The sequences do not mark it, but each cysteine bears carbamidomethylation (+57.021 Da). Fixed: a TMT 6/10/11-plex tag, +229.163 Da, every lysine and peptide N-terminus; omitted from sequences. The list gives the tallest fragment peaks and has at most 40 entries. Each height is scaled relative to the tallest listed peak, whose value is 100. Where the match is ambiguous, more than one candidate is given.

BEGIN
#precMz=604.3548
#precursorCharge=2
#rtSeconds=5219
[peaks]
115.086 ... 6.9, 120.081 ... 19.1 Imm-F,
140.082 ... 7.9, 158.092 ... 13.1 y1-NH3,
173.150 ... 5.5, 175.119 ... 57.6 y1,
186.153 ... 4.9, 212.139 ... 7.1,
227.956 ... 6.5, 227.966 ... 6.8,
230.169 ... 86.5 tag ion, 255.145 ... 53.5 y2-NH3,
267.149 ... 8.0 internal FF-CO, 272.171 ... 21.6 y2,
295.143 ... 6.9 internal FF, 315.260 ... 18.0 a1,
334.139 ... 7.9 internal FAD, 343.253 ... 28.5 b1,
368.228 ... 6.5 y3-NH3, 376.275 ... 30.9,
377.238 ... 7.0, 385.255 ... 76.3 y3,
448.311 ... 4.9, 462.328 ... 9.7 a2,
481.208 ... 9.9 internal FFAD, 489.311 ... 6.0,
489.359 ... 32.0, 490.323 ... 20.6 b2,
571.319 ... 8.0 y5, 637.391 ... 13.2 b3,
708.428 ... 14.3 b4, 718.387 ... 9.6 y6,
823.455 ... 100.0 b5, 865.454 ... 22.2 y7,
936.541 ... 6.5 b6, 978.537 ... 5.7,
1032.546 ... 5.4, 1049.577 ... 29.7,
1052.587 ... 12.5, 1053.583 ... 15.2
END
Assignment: LFFADLPR
Estimated probability: 99%
Formula: C56[13C]4H91N12[15N]O13
Calculated monoisotopic mass: 1206.6964 Da
Precursor error: -1.1 ppm
Cleavages seen: 7 of 7
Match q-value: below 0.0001
From protein: Muscle-specific protein 300 kDa (Msp300, M9MRD1)
Residues: 1032-1039
Taxon: Drosophila melanogaster
Observed mass: 1206.695 Da

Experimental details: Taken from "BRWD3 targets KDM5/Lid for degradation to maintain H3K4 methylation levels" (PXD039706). Species of origin: Drosophila melanogaster. Recorded for this sample: material: embryos; time: 18-24 h after egg laying; extract: anti-HA immunoprecipitation; mixed conditions: BRWD3-HA IP and Oregon-R control IP, 3 replicates each. Protein digestion was performed with trypsin. Fragment spectra were generated by HCD and measured on Orbitrap Fusion.